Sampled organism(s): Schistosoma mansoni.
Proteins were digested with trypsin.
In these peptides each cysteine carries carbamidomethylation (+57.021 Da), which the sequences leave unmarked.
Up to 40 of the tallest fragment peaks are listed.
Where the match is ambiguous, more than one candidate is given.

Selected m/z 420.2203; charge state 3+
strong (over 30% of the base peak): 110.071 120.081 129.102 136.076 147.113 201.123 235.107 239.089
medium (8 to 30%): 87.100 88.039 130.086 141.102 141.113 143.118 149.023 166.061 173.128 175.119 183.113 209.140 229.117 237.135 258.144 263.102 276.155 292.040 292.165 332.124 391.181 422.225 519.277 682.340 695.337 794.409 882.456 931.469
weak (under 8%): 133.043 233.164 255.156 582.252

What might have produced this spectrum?
DLVHVLCSSTK [near certain]

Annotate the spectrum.
147.113 → y1 +K
422.225 → y4 +SST
582.252 → y5 +C
695.337 → y6 +L
794.409 → y7 +V
931.469 → y8 +H
229.117 → b2 +DL
129.102 → y1-H2O
130.086 → y1-NH3
88.039 → a1
201.123 → a2
110.071 → Imm-H
133.043 → Imm-C(cam)

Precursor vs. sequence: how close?
The m/z should be 420.2202 in theory, so the error is +0.3 ppm.